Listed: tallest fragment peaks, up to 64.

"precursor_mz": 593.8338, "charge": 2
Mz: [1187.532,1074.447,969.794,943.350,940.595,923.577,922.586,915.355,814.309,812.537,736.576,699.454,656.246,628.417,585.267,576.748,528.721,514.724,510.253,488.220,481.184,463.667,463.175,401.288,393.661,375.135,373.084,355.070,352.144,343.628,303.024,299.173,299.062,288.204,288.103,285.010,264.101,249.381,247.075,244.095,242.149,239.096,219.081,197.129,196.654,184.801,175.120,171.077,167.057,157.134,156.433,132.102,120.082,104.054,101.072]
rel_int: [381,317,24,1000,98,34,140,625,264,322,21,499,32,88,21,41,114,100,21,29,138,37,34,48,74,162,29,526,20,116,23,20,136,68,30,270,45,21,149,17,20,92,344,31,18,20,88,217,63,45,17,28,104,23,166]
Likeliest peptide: DMQIANLILR
Probability: 0.99
Chemical formula: C51H91N15O15S | Calculated monoisotopic mass: 1185.6540 Da | Error: -0.8 ppm | Backbone bonds with an ion: 7 of 9 | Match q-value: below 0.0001 | Organism: Bacillus subtilis | Order taken from the database: D1-M2, N6-L7
Assignments: 175.120 -> y1, 288.204 -> y2, 401.288 -> y3, 628.417 -> y5, 699.454 -> y6, 812.537 -> y7, 940.595 -> y8, 247.075 -> b2, 375.135 -> b3, 488.220 -> b4, 923.577 -> y8-NH3, 219.081 -> a2, 299.173 -> internal-IAN, 101.072 -> imm(Q), 104.054 -> imm(M)

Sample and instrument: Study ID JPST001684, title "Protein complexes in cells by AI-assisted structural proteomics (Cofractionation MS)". Material from Bacillus subtilis subsp. subtilis str. 168 was analysed. Recorded for this sample: strain: 168. The peptides result from digestion with trypsin. The instrument was Q Exactive.